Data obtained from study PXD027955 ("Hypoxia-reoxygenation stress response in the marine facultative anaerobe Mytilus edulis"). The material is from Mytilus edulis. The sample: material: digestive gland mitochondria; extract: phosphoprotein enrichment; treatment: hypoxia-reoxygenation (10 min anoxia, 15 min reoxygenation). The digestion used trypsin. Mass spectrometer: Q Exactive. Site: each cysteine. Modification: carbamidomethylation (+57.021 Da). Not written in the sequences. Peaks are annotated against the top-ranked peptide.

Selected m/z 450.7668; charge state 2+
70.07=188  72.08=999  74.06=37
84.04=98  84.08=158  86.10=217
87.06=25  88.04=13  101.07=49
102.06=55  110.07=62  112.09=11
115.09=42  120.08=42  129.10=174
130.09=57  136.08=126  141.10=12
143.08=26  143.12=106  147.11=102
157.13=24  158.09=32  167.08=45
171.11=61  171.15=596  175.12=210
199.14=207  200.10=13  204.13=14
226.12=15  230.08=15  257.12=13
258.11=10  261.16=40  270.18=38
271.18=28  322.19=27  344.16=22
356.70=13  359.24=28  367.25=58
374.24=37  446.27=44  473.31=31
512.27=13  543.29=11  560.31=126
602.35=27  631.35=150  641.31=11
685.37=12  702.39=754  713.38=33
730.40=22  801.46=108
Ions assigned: 72.08 [imm(V)], 702.39 [y7], 171.15 [a2], 86.10 [imm(L/I)], 175.12 [y1], 199.14 [b2], 631.35 [y6], 560.31 [y5], 801.46 [y8], 143.12 [int VA-CO], 171.11 [int VA], 446.27 [y4], 115.09 [int AA-CO], 270.18 [b3], 158.09 [y1-NH3], 271.18 [y2-NH3], 359.24 [y3], 143.08 [int AA], 87.06 [imm(N)], 344.16 [int AANS], 257.12 [int AAN], 543.29 [y5-NH3], 112.09 [imm(R-NH3)]
Possible identities:
  VVAANSALR (0.99)
Modifications: none | Molecular formula: C38H69N13O12 | Calculated monoisotopic mass: 899.5189 Da | Error: +0.2 ppm | Share of listed intensity explained: 70% | Bond coverage: 7 of 8 | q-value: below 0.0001 | Observed mass: 899.519 Da